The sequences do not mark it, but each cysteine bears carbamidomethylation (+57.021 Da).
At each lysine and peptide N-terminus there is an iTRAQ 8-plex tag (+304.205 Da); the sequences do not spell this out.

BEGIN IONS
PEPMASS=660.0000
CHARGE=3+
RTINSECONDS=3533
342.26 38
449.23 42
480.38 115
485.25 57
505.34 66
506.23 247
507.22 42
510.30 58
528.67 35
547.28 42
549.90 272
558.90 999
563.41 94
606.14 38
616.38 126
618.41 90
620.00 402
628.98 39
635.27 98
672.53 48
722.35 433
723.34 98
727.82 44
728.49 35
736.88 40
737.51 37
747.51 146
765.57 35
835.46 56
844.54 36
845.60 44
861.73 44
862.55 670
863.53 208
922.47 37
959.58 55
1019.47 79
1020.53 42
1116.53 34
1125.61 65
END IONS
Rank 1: SILEDPPSISEGCGGR
Confidence: 99%
Mods: only the fixed ones | Formula: C75[13C]7H136N23[15N]O30S | Monoisotopic mass: 1976.9780 Da | Bond coverage: 12 of 15 | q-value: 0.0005 | Measured neutral mass: 1976.978 Da | Residues whose order the peaks leave open: S1-I2, G14-R16
Peak identities: y4 (449.23); y5 (506.23); y6 (635.27); y7 (722.35); y8 (835.46); y9 (922.47); y10 (1019.47); y10^2+ (510.30); y11 (1116.53); y11^2+ (558.90); y12^2+ (616.38); b2 (505.34); b3 (618.41); b4 (747.51); b5 (862.55); b6 (959.58); b6^2+ (480.38); b9^2+ (628.98); b11^2+ (736.88); b12^2+ (765.57); b13^2+ (845.60); y11-H2O^2+ (549.90); b5-H2O (844.54); b8-H2O (1125.61); b8-H2O^2+ (563.41); b9-H2O^2+ (620.00); y5 M+1 (507.22); y7 M+1 (723.34); b5 M+1 (863.53); y10 M+1 (1020.53)

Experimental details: The analysed material came from Rattus rattus. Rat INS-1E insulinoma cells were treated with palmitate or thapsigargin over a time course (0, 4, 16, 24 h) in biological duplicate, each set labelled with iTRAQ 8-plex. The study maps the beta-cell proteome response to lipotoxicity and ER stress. Experimental condition: material: INS-1E insulinoma cells; strain: INS-1E. The proteins underwent trypsin digestion. The mass spectrometer used was LTQ Orbitrap Velos, with CID as the fragmentation method. MS2 resolution: low (0.5 m/z tolerance).